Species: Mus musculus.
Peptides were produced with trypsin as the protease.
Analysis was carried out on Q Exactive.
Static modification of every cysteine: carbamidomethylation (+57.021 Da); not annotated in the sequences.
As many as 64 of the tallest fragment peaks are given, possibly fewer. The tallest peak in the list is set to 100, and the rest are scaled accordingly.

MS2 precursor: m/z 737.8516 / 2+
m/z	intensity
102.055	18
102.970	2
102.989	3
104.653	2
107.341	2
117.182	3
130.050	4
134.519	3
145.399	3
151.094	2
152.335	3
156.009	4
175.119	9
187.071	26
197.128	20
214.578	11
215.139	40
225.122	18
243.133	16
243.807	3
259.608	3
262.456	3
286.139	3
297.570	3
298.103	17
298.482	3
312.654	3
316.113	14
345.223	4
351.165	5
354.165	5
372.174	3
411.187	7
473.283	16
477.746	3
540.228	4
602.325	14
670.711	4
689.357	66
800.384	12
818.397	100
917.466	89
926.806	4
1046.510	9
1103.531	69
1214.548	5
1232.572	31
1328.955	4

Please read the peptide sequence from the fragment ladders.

Neutral precursor mass: 1473.689 Da, from m/z 737.8516 at charge 2+.

y series (read from the C-terminus; start 19.018, water plus a proton):
y1 175.119: +156.101 = R
y ion 345.223: +170.104 = a gap consistent with A + V, or G + L/I
y ion 473.283: +128.060 = Q
y ion 602.325: +129.042 = E
y ion 689.357: +87.032 = S
y ion 818.397: +129.040 = E
y ion 917.466: +99.069 = V
y ion 1046.510: +129.044 = E
y ion 1103.531: +57.021 = G
y ion 1232.572: +129.041 = E
From the final y ion to the whole peptide (MH+): 242.12 = a gap consistent with E + L/I, or K + N

From a start of one proton (1.007), the b ions read from the N-terminal end:
b2 243.133: +242.126 = a gap consistent with E + L/I, or K + N
b3 372.174: +129.041 = E

What the steps support is <242.126>EGEVESEQ<170.104>R; they leave the rest open.

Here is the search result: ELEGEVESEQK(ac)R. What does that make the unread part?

242.126 = EL (calculated 242.127)
170.104 = K(ac) (calculated 170.106)
The peptide's calculated mass is 1473.695 Da.

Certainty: 0.99
Interpreted peaks: 102.06 -> a1 | 175.12 -> y1 | 187.07 -> internal EG | 215.14 -> a2 | 225.12 -> b2-H2O | 243.13 -> b2 | 286.14 -> internal GEV | 298.10 -> internal EGE-H2O | 316.11 -> internal EGE | 345.22 -> y2 | 354.17 -> b3-H2O | 372.17 -> b3 | 411.19 -> b4-H2O | 473.28 -> y3 | 540.23 -> b5-H2O | 602.33 -> y4 | 689.36 -> y5 | 800.38 -> y6-H2O | 818.40 -> y6 | 917.47 -> y7 | 1046.51 -> y8 | 1103.53 -> y9 | 1232.57 -> y10